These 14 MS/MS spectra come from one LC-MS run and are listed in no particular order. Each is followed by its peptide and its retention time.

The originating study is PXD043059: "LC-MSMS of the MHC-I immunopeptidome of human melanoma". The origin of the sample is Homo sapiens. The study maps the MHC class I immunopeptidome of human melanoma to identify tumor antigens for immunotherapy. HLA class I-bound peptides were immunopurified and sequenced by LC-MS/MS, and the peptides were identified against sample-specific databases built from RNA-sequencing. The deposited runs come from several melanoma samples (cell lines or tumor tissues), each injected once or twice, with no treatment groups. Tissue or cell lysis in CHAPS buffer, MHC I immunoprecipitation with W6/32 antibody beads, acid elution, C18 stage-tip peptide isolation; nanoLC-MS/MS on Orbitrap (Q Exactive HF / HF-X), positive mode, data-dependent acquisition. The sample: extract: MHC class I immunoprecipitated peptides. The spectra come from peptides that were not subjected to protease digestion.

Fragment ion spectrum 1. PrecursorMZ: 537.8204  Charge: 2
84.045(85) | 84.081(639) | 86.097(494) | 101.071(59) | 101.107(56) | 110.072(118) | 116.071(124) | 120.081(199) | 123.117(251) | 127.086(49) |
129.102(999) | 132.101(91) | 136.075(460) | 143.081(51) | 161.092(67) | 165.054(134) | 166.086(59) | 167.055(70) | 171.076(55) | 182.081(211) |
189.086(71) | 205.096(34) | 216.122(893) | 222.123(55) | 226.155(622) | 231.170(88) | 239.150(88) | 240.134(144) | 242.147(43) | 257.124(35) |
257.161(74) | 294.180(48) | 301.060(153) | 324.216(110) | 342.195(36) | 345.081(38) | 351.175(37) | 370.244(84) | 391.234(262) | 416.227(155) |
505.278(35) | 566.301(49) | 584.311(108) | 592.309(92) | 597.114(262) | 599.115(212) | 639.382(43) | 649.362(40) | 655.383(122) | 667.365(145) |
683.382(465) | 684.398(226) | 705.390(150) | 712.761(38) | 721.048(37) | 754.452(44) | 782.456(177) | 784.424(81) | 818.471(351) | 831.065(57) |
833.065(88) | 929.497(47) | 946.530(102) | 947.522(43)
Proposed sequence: KQILSNPKF
Posterior probability: 99%
Ion assignments: 84.081 is imm. K-NH3, 86.097 is imm. L/I, 818.471 is y7+, 391.234 is y3+, 684.398 is b6+, 120.081 is imm. F, 705.390 is y6+, 667.365 is b6-NH3+, 240.134 is b2-NH3+, 946.530 is y8+, 592.309 is y5+, 239.150 is b2-H2O+, 84.045 is imm. Q-NH3, 370.244 is b3+, 257.161 is b2+, 101.071 is imm. Q, 166.086 is y1+, 101.107 is a1+, 294.180 is y2+, 929.497 is y8-NH3+, 505.278 is y4+
RT: 51.6 min

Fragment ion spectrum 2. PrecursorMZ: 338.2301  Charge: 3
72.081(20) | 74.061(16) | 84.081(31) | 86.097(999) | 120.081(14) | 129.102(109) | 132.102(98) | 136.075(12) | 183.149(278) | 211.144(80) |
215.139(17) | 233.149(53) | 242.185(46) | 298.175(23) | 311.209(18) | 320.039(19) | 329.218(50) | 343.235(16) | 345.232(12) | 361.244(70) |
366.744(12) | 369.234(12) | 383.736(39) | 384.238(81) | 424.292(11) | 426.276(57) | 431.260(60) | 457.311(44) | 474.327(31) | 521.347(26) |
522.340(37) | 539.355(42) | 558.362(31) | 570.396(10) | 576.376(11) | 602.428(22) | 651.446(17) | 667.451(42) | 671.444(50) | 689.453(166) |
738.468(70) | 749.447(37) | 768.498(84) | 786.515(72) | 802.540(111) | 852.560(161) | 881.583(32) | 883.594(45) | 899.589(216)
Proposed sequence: IPLSKIKTL
Posterior probability: 99%
Ion assignments: 86.097 is imm. L/I, 183.149 is a2+, 899.589 is y8+, 689.453 is y6+, 802.540 is y7+, 132.102 is y1+, 211.144 is b2+, 361.244 is y3+, 233.149 is y2+, 329.218 is LSK internal, 671.444 is y6-H2O+, 242.185 is KI internal, 457.311 is SKIK internal, 539.355 is b5+, 667.451 is PLSKIK internal, 881.583 is b8+, 84.081 is imm. K-NH3, 474.327 is y4+, 521.347 is b5-H2O+, 298.175 is PLS internal, 602.428 is y5+, 311.209 is LSK-H2O internal, 215.139 is y2-H2O+, 343.235 is y3-H2O+, 74.061 is imm. T, 345.232 is y6++
RT: 61.6 min

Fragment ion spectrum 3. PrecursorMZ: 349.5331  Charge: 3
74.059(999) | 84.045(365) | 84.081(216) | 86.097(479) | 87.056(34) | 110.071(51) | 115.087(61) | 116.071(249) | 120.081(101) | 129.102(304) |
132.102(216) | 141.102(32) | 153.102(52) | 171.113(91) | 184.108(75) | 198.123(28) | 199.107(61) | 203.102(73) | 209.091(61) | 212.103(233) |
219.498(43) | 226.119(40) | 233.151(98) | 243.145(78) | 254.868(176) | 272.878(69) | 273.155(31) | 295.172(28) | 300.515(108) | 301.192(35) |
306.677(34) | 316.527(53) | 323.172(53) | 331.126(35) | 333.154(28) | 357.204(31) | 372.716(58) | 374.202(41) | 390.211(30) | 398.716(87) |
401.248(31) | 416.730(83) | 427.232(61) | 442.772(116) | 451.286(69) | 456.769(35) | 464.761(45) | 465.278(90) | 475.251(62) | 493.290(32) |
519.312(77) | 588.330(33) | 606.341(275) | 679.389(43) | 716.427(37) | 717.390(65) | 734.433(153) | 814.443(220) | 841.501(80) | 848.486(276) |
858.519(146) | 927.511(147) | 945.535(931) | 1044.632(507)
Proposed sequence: TPNKSGKTTL
Posterior probability: 99%
Ion assignments: 74.059 is a1+, 945.535 is y9+, 86.097 is imm. L/I, 848.486 is y8+, 606.341 is y6+, 212.103 is PN internal, 814.443 is b8+, 84.081 is imm. K-NH3, 132.102 is y1+, 734.433 is y7+, 927.511 is y9-H2O+, 233.151 is y2+, 171.113 is a2+, 398.716 is b8-H2O++, 243.145 is NK internal, 519.312 is y5+, 184.108 is PN-CO internal, 203.102 is TT internal, 199.107 is b2+, 427.232 is PNKS internal, 464.761 is y9-NH3++, 374.202 is SGKT internal, 716.427 is y7-H2O+, 87.056 is imm. N, 588.330 is y6-H2O+, 401.248 is KSGK internal, 357.204 is b7++, 273.155 is KSG internal
RT: 20.9 min

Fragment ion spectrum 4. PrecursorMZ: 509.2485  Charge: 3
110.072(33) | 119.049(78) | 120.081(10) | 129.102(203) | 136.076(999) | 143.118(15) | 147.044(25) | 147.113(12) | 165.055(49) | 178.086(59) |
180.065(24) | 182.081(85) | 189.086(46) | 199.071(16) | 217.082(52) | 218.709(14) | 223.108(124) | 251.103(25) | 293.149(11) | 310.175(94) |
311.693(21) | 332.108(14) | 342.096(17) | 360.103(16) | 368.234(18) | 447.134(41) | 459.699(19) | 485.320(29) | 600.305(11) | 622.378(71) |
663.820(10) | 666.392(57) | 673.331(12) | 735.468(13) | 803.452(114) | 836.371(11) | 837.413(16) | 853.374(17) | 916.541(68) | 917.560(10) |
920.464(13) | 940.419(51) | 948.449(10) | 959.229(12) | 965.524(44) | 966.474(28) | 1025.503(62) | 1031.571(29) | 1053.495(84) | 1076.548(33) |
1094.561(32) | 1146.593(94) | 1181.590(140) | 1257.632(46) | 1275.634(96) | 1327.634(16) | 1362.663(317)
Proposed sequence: YSEDDIHRSIKY
Posterior probability: 99%
Ion assignments: 136.076 is imm. Y, 1362.663 is y11+, 223.108 is a2+, 803.452 is y6+, 1275.634 is y10+, 1146.593 is y9+, 310.175 is y2+, 182.081 is y1+, 916.541 is y7+, 666.392 is y5+, 217.082 is SE internal, 1257.632 is y10-H2O+, 189.086 is SE-CO internal, 447.134 is SEDD internal, 110.072 is imm. H, 485.320 is RSIK internal, 1031.571 is y8+, 251.103 is b2+, 342.096 is EDD-H2O internal, 360.103 is EDD internal, 199.071 is SE-H2O internal, 1327.634 is b11-NH3+, 332.108 is SED internal, 673.331 is y11-NH3++, 293.149 is y2-NH3+, 663.820 is b11-H2O++
RT: 48.0 min

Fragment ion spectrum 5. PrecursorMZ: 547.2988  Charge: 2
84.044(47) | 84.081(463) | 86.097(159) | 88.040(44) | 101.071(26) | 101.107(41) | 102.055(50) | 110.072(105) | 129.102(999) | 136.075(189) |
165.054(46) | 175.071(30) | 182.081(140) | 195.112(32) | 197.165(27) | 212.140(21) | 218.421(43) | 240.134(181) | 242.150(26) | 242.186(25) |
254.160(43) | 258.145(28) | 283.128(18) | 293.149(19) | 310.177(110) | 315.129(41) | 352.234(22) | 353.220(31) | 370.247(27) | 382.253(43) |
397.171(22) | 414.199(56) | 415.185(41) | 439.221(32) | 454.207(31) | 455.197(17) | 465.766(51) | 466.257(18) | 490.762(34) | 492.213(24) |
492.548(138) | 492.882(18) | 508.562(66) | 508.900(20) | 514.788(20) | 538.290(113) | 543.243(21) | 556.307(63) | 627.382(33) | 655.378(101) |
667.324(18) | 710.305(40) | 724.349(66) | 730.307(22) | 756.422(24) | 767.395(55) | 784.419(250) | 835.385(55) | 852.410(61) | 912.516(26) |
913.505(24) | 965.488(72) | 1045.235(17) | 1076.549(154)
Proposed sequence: KLQGEVEKY
Posterior probability: 99%
Ion assignments: 84.081 is imm. K-NH3, 784.419 is b7+, 136.075 is imm. Y, 86.097 is imm. L/I, 182.081 is y1+, 538.290 is y4+, 310.177 is y2+, 655.378 is b6+, 965.488 is y8+, 724.349 is y6+, 556.307 is b5+, 852.410 is y7+, 414.199 is QGEV internal, 767.395 is b7-NH3+, 835.385 is y7-NH3+, 102.055 is imm. E, 84.044 is imm. E-H2O, 315.129 is QGE internal, 415.185 is GEVE internal, 101.107 is a1+, 627.382 is a6+, 439.221 is y3+, 353.220 is b3-NH3+, 370.247 is b3+, 912.516 is b8+, 101.071 is imm. Q, 242.186 is b2+, 756.422 is a7+, 352.234 is b3-H2O+, 293.149 is y2-NH3+, 667.324 is y5+
RT: 35.1 min

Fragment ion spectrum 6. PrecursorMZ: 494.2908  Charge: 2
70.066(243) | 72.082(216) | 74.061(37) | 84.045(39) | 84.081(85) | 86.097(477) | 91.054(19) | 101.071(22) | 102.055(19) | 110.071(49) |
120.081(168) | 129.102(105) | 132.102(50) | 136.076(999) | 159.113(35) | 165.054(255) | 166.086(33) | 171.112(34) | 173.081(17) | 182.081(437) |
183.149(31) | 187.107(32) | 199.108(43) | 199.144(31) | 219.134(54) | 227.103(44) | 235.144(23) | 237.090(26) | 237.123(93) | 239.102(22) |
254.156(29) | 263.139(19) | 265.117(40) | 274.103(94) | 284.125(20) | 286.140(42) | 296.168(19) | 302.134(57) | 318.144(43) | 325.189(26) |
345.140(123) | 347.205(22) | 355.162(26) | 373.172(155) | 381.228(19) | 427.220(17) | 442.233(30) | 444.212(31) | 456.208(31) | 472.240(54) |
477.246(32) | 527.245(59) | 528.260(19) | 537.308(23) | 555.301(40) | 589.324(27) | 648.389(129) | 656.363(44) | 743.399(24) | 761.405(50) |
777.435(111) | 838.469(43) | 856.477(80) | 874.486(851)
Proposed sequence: IPESKLTSL
Posterior probability: 99%
Ion assignments: 874.486 is y8+, 86.097 is imm. L/I, 70.066 is imm. P, 648.389 is y6+, 777.435 is y7+, 84.081 is imm. K-NH3, 856.477 is b8+, 219.134 is y2+, 132.102 is y1+, 656.363 is PESKLT internal, 838.469 is b8-H2O+, 84.045 is imm. E-H2O, 74.061 is imm. T, 183.149 is a2+, 537.308 is b5-H2O+, 102.055 is imm. E, 427.220 is b4+
RT: 63.8 min

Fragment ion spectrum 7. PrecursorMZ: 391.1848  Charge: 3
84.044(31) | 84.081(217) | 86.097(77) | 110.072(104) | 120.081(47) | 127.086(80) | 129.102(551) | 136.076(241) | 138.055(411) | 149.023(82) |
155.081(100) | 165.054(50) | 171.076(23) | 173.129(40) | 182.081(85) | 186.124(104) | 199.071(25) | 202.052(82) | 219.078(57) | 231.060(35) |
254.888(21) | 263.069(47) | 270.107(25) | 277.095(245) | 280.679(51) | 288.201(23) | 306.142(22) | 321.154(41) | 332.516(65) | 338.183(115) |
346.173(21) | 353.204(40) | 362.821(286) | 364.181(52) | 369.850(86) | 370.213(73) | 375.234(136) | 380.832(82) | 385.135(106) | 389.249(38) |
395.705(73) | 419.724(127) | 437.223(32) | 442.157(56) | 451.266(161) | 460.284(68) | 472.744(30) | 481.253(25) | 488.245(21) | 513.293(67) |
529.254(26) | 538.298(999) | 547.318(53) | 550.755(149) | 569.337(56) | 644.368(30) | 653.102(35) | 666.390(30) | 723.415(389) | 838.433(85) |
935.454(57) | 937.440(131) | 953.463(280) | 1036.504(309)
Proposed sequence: AM[Oxidation]DDGKSIRY
Posterior probability: 99%
Ion assignments: 538.298 is y4+, 723.415 is y6+, 1036.504 is y9-CH4SO+, 953.463 is y8+, 136.076 is imm. Y, 84.081 is imm. K-NH3, 451.266 is y3+, 550.755 is y9++, 419.724 is y7++, 338.183 is y2+, 385.135 is b4-CH4SO+, 186.124 is GK internal, 155.081 is b2-CH4SO+, 369.850 is p-CH4SO+++, 838.433 is y7+, 182.081 is y1+, 86.097 is imm. L/I, 219.078 is b2+, 935.454 is y8-H2O+, 442.157 is b5-CH4SO+, 263.069 is M[Oxidation]D internal, 321.154 is y2-NH3+, 353.204 is y6-H2O++, 231.060 is DD internal, 666.390 is y5+, 270.107 is b3-CH4SO+
RT: 33.0 min

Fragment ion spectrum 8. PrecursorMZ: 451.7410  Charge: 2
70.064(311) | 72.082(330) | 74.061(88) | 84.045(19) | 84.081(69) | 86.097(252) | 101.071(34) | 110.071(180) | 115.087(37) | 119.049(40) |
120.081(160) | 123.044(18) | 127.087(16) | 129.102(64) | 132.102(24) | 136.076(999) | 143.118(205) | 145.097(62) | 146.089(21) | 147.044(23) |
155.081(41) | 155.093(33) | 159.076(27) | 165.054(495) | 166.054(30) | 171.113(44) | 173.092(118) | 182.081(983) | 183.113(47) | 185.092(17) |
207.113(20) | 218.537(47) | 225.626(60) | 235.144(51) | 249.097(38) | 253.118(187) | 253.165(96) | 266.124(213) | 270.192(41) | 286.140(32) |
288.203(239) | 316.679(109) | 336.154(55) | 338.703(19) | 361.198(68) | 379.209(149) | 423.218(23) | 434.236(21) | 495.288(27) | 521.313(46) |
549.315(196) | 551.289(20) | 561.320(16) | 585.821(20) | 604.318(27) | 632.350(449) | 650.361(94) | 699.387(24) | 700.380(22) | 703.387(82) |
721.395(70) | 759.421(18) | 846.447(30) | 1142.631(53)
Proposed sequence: HQLAVTAY
Posterior probability: 99%
Ion assignments: 136.076 is imm. Y, 182.081 is y1+, 632.350 is b6-H2O+, 72.082 is imm. V, 86.097 is imm. L/I, 266.124 is b2+, 143.118 is AV-CO internal, 549.315 is b5+, 253.118 is y2+, 110.071 is imm. H, 379.209 is b3+, 173.092 is TA internal, 316.679 is b6-H2O++, 650.361 is b6+, 74.061 is imm. T, 703.387 is b7-H2O+, 721.395 is b7+, 361.198 is b7++, 145.097 is TA-CO internal, 225.626 is b4++, 336.154 is y3-H2O+, 171.113 is AV internal, 155.081 is TA-H2O internal, 249.097 is b2-NH3+, 101.071 is imm. Q, 84.045 is imm. Q-NH3
RT: 52.3 min

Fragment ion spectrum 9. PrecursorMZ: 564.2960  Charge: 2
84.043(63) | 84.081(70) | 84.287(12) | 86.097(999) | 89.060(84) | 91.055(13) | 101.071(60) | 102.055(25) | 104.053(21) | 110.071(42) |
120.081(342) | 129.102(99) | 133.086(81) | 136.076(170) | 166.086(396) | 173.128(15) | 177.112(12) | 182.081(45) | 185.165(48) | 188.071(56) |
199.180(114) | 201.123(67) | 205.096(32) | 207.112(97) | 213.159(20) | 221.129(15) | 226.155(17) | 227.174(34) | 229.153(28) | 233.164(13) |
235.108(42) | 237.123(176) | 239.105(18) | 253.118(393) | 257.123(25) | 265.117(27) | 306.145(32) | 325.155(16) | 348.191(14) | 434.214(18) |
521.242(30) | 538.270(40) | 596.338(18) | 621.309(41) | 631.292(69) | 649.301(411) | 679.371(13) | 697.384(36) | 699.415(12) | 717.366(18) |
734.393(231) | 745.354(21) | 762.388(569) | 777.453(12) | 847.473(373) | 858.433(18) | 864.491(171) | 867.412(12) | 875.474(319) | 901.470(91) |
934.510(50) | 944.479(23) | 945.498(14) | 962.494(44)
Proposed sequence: RYNSQLLSF
Posterior probability: 99%
Ion assignments: 86.097 is imm. L/I, 762.388 is b6+, 649.301 is b5+, 166.086 is y1+, 253.118 is y2+, 847.473 is a7+, 120.081 is imm. F, 875.474 is b7+, 734.393 is a6+, 136.076 is imm. Y, 199.180 is LL-CO internal, 631.292 is b5-H2O+, 201.123 is LS internal, 84.043 is imm. Q-NH3, 101.071 is imm. Q, 934.510 is a8+, 962.494 is b8+, 235.108 is y2-H2O+, 621.309 is a5+, 227.174 is LL internal, 521.242 is b4+, 745.354 is b6-NH3+, 434.214 is b3+, 325.155 is b5++, 173.128 is LS-CO internal, 348.191 is y3-H2O+
RT: 79.2 min

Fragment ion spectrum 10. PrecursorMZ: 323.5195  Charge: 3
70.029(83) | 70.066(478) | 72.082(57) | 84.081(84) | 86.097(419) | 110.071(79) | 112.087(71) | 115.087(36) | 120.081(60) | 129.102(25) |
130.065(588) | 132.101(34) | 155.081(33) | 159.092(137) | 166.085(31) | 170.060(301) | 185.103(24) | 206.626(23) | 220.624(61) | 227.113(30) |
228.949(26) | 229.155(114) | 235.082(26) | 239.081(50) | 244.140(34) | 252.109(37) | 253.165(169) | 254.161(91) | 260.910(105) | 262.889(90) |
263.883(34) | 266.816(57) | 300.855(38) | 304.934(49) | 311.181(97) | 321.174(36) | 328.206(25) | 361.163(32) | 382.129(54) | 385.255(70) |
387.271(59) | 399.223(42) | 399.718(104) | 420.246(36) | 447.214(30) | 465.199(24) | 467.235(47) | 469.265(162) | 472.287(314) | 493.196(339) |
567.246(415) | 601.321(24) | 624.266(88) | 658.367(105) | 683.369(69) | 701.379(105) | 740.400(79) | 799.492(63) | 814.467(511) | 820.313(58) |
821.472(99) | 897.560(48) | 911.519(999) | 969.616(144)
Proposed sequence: GPRWSRPL
Posterior probability: 99%
Ion assignments: 911.519 is y7+, 814.467 is y6+, 70.066 is imm. P, 86.097 is imm. L/I, 472.287 is y4+, 159.092 is imm. W, 229.155 is y2+, 658.367 is y5+, 311.181 is b3+, 254.161 is PR internal, 740.400 is b6+, 112.087 is imm. R-NH3, 385.255 is y3+, 683.369 is PRWSR internal, 399.223 is y6-NH3++, 321.174 is y5-NH3++, 244.140 is SR internal, 132.101 is y1+, 155.081 is b2+
RT: 48.1 min

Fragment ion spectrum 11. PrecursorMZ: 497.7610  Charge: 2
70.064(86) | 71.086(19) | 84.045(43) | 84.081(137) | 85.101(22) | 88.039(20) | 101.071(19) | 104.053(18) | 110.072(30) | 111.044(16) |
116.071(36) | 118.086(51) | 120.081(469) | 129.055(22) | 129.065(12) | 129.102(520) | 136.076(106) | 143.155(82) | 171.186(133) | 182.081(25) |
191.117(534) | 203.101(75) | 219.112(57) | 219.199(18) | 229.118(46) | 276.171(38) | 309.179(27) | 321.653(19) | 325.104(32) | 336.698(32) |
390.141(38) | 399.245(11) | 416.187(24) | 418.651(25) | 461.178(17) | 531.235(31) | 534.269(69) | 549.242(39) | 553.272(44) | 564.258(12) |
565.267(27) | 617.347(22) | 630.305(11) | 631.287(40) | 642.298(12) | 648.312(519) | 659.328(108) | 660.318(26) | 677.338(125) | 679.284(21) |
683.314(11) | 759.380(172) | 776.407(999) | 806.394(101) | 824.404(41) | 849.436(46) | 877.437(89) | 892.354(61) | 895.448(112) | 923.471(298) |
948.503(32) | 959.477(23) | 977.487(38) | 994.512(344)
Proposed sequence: AFKNRMEV
Posterior probability: 99%
Ion assignments: 776.407 is y6+, 191.117 is a2+, 648.312 is y5+, 120.081 is imm. F, 994.512 is p+, 923.471 is y7+, 759.380 is y6-NH3+, 84.081 is imm. K-NH3, 877.437 is b7+, 534.269 is y4+, 219.112 is b2+, 118.086 is y1+, 229.118 is y2-H2O+, 849.436 is a7+, 84.045 is imm. E-H2O, 631.287 is y5-NH3+, 276.171 is FK internal, 531.235 is NRME internal, 309.179 is b5++, 617.347 is b5+, 104.053 is imm. M, 399.245 is KNR internal, 630.305 is y5-H2O+
RT: 39.8 min

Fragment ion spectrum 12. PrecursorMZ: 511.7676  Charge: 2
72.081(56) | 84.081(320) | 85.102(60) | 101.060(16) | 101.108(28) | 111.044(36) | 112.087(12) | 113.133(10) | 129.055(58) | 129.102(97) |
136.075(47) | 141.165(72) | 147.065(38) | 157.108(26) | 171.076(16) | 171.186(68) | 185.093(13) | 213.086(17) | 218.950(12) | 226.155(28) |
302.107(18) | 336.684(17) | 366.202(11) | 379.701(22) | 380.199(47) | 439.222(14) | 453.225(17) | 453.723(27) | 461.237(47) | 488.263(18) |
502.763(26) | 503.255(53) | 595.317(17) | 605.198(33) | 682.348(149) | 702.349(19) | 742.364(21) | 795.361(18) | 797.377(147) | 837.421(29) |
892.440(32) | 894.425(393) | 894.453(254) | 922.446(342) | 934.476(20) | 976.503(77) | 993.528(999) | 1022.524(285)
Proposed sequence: KPDSAYRSV
Posterior probability: 99%
Ion assignments: 894.425 is y8+, 84.081 is imm. K-NH3, 1022.524 is p+, 682.348 is y6+, 797.377 is y7+, 72.081 is imm. V, 503.255 is p-NH3++, 136.075 is imm. Y, 101.108 is a1+, 226.155 is b2+, 502.763 is p-H2O++, 453.225 is b8++, 595.317 is y5+, 112.087 is imm. R-NH3
RT: 26.7 min

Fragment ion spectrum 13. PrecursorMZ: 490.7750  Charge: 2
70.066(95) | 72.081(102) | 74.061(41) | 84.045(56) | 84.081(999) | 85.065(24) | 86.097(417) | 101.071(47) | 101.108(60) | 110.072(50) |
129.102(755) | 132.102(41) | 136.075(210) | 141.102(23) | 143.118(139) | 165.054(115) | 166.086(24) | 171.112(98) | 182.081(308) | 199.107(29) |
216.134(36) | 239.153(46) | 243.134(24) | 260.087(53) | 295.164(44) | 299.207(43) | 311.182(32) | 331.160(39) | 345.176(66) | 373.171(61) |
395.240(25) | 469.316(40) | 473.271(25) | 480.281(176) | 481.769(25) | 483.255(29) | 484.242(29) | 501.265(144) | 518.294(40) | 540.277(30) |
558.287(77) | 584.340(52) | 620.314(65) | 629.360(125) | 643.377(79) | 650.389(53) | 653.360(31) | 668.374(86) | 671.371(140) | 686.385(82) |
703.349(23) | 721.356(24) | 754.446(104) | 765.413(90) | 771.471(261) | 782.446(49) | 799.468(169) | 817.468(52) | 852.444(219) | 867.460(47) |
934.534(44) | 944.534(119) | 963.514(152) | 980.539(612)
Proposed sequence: KSDGIKGLY
Posterior probability: 99%
Ion assignments: 84.081 is imm. K-NH3, 980.539 is p+, 86.097 is imm. L/I, 182.081 is y1+, 771.471 is a8+, 852.444 is y8+, 136.075 is imm. Y, 480.281 is y4+, 799.468 is b8+, 501.265 is b5+, 629.360 is b6+, 765.413 is y7+, 668.374 is b7-H2O+, 686.385 is b7+, 373.171 is SDGI internal, 101.108 is a1+, 260.087 is SDG internal, 650.389 is y6+, 782.446 is b8-NH3+, 295.164 is y2+, 299.207 is GIK internal, 331.160 is b3+, 216.134 is b2+, 484.242 is b5-NH3+, 199.107 is b2-NH3+, 483.255 is b5-H2O+, 473.271 is a5+, 481.769 is p-H2O++
RT: 46.4 min

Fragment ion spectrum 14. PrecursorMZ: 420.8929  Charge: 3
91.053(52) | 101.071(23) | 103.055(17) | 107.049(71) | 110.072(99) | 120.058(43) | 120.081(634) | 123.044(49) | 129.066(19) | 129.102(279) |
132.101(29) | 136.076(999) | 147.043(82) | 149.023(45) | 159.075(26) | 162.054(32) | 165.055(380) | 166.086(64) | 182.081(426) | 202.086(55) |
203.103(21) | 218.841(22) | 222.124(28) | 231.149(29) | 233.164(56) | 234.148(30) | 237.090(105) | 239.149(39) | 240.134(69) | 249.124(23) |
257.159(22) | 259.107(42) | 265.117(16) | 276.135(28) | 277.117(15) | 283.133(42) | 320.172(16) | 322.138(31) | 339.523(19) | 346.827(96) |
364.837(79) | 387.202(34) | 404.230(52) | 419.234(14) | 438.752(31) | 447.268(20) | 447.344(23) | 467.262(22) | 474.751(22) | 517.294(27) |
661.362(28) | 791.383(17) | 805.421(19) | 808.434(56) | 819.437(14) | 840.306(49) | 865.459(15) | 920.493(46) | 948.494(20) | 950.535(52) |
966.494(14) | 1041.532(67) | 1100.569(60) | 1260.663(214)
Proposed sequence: KQFKEFLGTY
Posterior probability: 99%
Ion assignments: 136.076 is imm. Y, 120.081 is b2-H2O++, 182.081 is y1+, 1260.663 is p+, 240.134 is b2-NH3+, 808.434 is b6+, 404.230 is b3+, 283.133 is y2+, 259.107 is EF-H2O internal, 239.149 is b2-H2O+, 387.202 is b3-NH3+, 322.138 is y3-H2O+, 661.362 is b5+, 276.135 is QF internal, 159.075 is GT internal, 249.124 is EF-CO internal, 101.071 is imm. Q, 257.159 is b2+, 265.117 is y2-H2O+, 277.117 is EF internal
RT: 64.6 min